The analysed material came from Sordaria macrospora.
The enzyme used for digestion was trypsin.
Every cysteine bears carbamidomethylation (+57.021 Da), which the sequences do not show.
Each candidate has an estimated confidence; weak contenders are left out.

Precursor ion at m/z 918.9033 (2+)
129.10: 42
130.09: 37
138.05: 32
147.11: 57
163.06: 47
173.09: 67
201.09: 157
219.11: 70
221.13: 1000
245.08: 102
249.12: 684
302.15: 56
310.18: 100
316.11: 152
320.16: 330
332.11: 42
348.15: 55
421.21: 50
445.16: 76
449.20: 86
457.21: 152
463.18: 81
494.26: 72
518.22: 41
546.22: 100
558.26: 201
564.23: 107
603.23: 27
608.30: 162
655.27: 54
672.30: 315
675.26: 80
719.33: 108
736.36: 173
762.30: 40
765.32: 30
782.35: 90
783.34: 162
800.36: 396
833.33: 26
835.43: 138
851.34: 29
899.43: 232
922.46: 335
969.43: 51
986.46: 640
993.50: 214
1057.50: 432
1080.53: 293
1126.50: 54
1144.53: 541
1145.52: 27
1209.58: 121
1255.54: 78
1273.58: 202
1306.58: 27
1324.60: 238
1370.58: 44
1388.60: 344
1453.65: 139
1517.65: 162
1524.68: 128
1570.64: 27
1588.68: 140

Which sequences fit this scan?
TFAEDESASVQNTM[Oxidation]YK [99%]

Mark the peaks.
147.11 is y1 | 310.18 is y2 | 457.21 is y3 | 558.26 is y4 | 672.30 is y5 | 800.36 is y6 | 899.43 is y7 | 986.46 is y8 | 1057.50 is y9 | 1144.53 is y10 | 1273.58 is y11 | 1388.60 is y12 | 1517.65 is y13 | 1588.68 is y14 | 249.12 is b2 | 320.16 is b3 | 449.20 is b4 | 564.23 is b5 | 851.34 is b8 | 129.10 is y1-18 | 130.09 is y1-17 | 494.26 is y4-64 | 608.30 is y5-64 | 655.27 is y5-17 | 736.36 is y6-64 | 782.35 is y6-18 | 783.34 is y6-17 | 835.43 is y7-64 | 922.46 is y8-64 | 969.43 is y8-17 | 993.50 is y9-64 | 1080.53 is y10-64 | 1209.58 is y11-64 | 1324.60 is y12-64 | 1370.58 is y12-18 | 1453.65 is y13-64 | 1524.68 is y14-64 | 302.15 is b3-18 | 546.22 is b5-18 | 675.26 is b6-18 | 762.30 is b7-18 | 833.33 is b8-18 | 221.13 is a2 | 421.21 is a4 | 173.09 is int. AE-28 | 201.09 is int. AE | 219.11 is int. FA | 245.08 is int. ED | 316.11 is int. AED | 332.11 is int. DES | 348.15 is int. FAE | 445.16 is int. AEDE | 463.18 is int. FAED

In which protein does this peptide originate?
Uricase (SMACR_02127, A0A8S8ZWE1), residues 231 to 246.

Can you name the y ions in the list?
y1, y2, y3, y4, y5, y6, y7, y8, y9, y10, y11, y12, y13 and y14.

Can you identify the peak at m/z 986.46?
mz=986.46; ion=y8; description=the last 8 residues (SVQNTMYK), charge 1+

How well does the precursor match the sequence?
The theoretical m/z is 918.9015, which gives an error of +2.0 ppm.